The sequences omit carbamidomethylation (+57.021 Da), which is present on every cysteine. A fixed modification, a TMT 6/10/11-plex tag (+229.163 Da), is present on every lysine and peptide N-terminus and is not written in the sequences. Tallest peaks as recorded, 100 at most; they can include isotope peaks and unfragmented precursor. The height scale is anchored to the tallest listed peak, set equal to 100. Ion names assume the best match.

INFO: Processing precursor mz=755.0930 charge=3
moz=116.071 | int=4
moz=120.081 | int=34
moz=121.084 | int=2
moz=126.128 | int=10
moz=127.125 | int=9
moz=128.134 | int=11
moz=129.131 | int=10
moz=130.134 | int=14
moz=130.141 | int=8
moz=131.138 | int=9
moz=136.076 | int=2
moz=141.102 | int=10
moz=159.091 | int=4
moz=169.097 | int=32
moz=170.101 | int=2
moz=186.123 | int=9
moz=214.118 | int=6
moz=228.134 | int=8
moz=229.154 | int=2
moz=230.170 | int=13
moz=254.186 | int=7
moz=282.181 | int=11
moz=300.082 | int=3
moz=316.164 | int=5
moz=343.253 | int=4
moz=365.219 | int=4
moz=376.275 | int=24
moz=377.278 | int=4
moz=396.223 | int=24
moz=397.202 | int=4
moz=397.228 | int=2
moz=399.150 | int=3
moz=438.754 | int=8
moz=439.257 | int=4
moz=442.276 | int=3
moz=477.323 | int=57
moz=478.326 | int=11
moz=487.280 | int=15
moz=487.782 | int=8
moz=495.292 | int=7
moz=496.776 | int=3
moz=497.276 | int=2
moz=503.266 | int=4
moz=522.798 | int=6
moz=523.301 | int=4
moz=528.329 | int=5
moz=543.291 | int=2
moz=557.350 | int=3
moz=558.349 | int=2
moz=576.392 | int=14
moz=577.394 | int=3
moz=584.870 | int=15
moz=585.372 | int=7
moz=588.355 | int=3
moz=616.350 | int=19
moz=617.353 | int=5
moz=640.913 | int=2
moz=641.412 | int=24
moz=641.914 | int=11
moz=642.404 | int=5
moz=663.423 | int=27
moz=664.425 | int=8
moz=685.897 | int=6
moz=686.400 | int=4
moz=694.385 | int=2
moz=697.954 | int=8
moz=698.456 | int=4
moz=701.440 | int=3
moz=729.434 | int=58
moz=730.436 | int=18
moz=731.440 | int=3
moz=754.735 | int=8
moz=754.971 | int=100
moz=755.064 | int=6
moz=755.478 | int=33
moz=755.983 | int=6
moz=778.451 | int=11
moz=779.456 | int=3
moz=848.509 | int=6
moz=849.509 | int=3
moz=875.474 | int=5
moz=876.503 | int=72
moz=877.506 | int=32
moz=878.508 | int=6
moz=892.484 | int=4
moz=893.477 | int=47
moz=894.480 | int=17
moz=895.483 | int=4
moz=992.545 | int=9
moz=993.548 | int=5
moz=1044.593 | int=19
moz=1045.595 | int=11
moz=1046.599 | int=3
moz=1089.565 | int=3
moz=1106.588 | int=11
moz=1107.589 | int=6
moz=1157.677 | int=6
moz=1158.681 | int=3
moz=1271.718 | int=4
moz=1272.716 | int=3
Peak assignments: [(876.503, "b(6)"), (729.434, "b(5)"), (477.323, "y(2)"), (893.477, "y(6)"), (120.081, "imm F"), (877.506, "b(6) M+1"), (169.097, "internal-PA"), (663.423, "y(4)"), (396.223, "internal-PAIN"), (376.275, "y(1)"), (1044.593, "b(8)"), (616.350, "b(4)"), (730.436, "b(5) M+1"), (894.480, "y(6) M+1"), (130.134, "reporter"), (576.392, "y(3)"), (230.170, "whole tag"), (282.181, "internal-PAI"), (1106.588, "y(8)"), (478.326, "y(2) M+1"), (128.134, "reporter"), (778.451, "y(5)"), (1045.595, "b(8) M+1"), (129.131, "reporter"), (141.102, "internal-PA-CO"), (126.128, "reporter"), (127.125, "reporter"), (186.123, "internal-NV-CO"), (992.545, "y(7)"), (131.138, "reporter"), (130.141, "reporter"), (664.425, "y(4) M+1"), (228.134, "internal-IN"), (495.292, "internal-PAINV"), (878.508, "b(6) M+2"), (1157.677, "b(9)"), (848.509, "a(6)"), (214.118, "internal-NV"), (1107.589, "y(8) M+1"), (316.164, "internal-FPA"), (617.353, "b(4) M+1"), (993.548, "y(7) M+1"), (875.474, "y(6)-H2O"), (377.278, "y(1) M+1"), (503.266, "b(3)"), (1271.718, "b(10)"), (895.483, "y(6) M+2"), (701.440, "a(5)"), (496.776, "y(7)^2"), (1158.681, "b(9) M+1"), (731.440, "b(5) M+2"), (779.456, "y(5) M+1"), (849.509, "a(6) M+1"), (588.355, "a(4)"), (1272.716, "b(10) M+1"), (1089.565, "y(8)-NH3"), (577.394, "y(3) M+1"), (1046.599, "b(8) M+2"), (170.101, "internal-PA M+1"), (497.276, "y(7)^2 M+1"), (397.228, "internal-PAIN M+1"), (121.084, "imm F M+1"), (694.385, "y(11)^2")]
Candidates:
1. EGSLLFPAINVN(+0.98)DSVTK (confident, 99%)
Mods: deamidation on N12
Chemical formula: C96[13C]8H169N21[15N]2O32
Theoretical neutral mass: 2262.2513 Da
Precursor error: +2.6 ppm
Share of listed intensity explained: 70%
Backbone bonds with an ion: 13 of 16
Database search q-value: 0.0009
Source protein: Adenosylhomocysteinase (ahcY, A0A6P1ZNC1)
Location: 216-232
Observed mass: 2262.257 Da

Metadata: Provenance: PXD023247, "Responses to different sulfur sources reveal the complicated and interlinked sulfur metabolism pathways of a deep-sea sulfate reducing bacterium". The sample originates from Oceanidesulfovibrio marinus. Sample conditions: run type: fraction series; strain: CS1; material: cells. Proteolysis was carried out with trypsin. For these measurements the instrument was Q Exactive Plus and fragmentation was done by HCD.